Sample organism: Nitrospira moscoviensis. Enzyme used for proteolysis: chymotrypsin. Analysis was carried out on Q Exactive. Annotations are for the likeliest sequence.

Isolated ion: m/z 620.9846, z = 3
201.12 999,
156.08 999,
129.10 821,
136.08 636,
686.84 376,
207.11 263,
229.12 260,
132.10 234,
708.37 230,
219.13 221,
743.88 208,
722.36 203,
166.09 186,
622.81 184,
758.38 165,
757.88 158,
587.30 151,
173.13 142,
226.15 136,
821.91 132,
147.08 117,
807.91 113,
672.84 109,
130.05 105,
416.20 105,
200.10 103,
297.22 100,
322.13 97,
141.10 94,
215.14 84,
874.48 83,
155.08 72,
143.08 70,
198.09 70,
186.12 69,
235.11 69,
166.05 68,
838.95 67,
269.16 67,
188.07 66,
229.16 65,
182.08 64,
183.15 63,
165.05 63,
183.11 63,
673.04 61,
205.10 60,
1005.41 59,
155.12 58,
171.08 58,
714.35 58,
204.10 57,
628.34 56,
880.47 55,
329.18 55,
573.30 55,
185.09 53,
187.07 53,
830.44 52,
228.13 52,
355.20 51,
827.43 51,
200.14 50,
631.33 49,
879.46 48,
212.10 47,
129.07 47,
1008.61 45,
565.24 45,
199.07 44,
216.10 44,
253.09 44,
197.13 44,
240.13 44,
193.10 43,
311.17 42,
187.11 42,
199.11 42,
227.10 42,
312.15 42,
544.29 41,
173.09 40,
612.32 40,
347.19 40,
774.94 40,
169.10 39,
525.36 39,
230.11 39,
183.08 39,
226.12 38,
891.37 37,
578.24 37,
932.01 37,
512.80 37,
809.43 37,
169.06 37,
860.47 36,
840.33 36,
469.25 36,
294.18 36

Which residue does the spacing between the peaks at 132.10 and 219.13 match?
The difference is 87.03, which corresponds to serine (S), residue mass 87.03.

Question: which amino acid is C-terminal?
L/I (leucine or isoleucine).

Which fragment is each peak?
132.10 -> y1, 219.13 -> y2, 347.19 -> y3, 830.44 -> y9, 544.29 -> y11²⁺, 708.37 -> y14²⁺, 743.88 -> y15²⁺, 587.30 -> b11²⁺, 622.81 -> b12²⁺, 686.84 -> b13²⁺, 722.36 -> b14²⁺, 757.88 -> b15²⁺, 821.91 -> b16²⁺, 201.12 -> y2-H2O, 329.18 -> y3-H2O, 758.38 -> b15²⁺+i

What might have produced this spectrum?
- RMSAEAQRTAAAQAAQSL 0.99